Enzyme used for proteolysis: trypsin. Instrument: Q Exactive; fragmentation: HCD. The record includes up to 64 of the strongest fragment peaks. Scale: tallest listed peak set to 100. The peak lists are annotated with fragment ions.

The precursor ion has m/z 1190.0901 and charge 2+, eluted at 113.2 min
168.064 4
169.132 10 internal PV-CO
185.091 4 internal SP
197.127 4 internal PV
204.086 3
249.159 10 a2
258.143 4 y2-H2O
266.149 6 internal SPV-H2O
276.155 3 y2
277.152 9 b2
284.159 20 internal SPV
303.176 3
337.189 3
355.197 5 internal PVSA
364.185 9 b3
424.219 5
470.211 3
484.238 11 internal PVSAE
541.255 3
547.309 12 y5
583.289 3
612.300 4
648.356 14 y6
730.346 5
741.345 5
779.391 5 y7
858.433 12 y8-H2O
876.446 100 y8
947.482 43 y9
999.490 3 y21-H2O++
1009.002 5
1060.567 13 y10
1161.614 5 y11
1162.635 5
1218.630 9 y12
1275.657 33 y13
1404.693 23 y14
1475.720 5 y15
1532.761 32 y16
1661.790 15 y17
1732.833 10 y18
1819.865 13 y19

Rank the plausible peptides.
YLSPVSAEGAQ[+0.9840]GGTIAPMTGTIEK
Probability: 99%
Competing matches: none

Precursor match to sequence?
Calculation gives m/z 1190.0910, hence an error of -0.8 ppm.

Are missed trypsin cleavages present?
No missed sites.

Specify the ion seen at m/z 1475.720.
m/z 1475.720 is due to y15, that is, the last 15 residues (AQGGTIAPMTGTIEK), charge 1+.